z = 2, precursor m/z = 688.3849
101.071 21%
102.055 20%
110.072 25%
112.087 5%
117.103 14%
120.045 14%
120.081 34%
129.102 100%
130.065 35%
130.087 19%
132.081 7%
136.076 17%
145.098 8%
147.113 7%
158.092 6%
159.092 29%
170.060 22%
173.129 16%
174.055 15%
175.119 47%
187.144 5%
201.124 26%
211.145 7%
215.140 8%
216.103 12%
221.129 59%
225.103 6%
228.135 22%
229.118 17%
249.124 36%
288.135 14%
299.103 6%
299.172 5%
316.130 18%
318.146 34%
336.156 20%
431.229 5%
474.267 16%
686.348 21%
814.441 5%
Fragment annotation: y1 +R 175.12; y4 +AVE 474.27; y6 +PD 686.35; y7 +K 814.44; b2 +TF 249.12; b3 +S 336.16; y1-NH3 158.09; b3-H2O 318.15; b4-H2O 431.23; a2 221.13; E immonium 102.06; R-NH3 immonium 112.09; F immonium 120.08
Peptide call: TFSIIKPDAVER
Probability: 99%
Formula: C62H102N16O19
Monoisotopic mass: 1374.7507 Da
Source protein: Nucleoside diphosphate kinase (ndk, A0ABD4QYD7)
Protein positions: 6-17
Species: Vibrio anguillarum
Precursor neutral mass: 1374.755 Da
Residues whose order the peaks leave open: T1-F2, P7-D8, A9-E11

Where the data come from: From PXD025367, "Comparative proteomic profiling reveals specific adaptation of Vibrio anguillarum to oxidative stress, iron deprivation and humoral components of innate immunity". Sampled organism(s): Vibrio anguillarum. Cultures in LB with 2% salt (LBs20) at 25°C harvested at several OD600 values or grown in M9va with salmon serum; pellet and secretome separated, bead homogenization, TCA precipitation, trypsin digestion, nanoLC-MS/MS on Ultimate 3000 with Q Exactive. Protein cleavage by trypsin. Instrument used: Q Exactive. Fragmentation used: HCD.